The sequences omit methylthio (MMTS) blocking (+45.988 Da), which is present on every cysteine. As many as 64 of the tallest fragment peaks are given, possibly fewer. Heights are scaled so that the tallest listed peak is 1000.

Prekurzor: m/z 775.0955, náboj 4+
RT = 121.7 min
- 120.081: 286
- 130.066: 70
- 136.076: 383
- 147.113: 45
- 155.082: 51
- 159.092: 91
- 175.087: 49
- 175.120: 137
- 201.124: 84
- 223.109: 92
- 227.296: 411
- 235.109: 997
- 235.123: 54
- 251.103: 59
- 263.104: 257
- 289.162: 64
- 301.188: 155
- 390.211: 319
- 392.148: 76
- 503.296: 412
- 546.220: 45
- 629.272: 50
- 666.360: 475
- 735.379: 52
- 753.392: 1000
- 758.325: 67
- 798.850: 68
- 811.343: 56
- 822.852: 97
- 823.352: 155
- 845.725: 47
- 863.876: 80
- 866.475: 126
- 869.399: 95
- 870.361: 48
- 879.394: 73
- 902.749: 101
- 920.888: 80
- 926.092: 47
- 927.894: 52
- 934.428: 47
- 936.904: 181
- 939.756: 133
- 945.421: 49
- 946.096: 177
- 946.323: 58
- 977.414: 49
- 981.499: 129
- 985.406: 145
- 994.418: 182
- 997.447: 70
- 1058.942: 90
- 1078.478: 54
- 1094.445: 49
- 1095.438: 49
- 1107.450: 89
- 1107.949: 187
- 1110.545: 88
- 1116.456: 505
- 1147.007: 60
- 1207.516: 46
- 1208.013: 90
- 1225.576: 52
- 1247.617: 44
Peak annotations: 175.120 = y1 | 289.162 = y2 | 390.211 = y3 | 503.296 = y4 | 666.360 = y5 | 753.392 = y6 | 866.475 = y7 | 981.499 = y8 | 1110.545 = y9 | 1225.576 = y10 | 1078.478 = y18(2+) | 1147.007 = y19(2+) | 902.749 = y23(3+) | 263.104 = b2 | 392.148 = b3 | 822.852 = b14(2+) | 879.394 = b15(2+) | 936.904 = b16(2+) | 994.418 = b17(2+) | 1058.942 = b18(2+) | 1116.456 = b19(2+) | 735.379 = y6-18 | 546.220 = b5-18 | 927.894 = b16-18(2+) | 985.406 = b17-18(2+) | 1107.450 = b19-18(2+) | 1107.949 = b19-17(2+) | 1207.516 = b21-18(2+) | 235.109 = a2 | 201.124 = internal-IS | 223.109 = internal-YS-28 | 251.103 = internal-YS | 120.081 = immonium F | 136.076 = immonium Y | 823.352 = b14(2+)+i | 1208.013 = b21-18(2+)+i
Possible sequences:
#1 DFETAIQHYSTAIEIDDEDISYLTNR and a calcium ion in place of two protons (+37.947 Da), position not fixed by the fragments | 90%
Precursor neutral mass: 3096.353 Da

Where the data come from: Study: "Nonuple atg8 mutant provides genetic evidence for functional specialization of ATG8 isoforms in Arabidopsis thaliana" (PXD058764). The origin of the sample is Arabidopsis thaliana. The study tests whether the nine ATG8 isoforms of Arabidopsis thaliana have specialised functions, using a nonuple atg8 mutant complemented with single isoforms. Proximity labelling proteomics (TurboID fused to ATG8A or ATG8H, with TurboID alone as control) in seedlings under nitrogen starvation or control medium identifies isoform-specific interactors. The sample: strain: Col-0; material: seedlings, 7-day-old; extract: streptavidin pull-down of biotinylated proteins, on-bead trypsin digest. The digest was prepared with trypsin. Spectra were acquired by HCD fragmentation; the instrument was Orbitrap Exploris 480.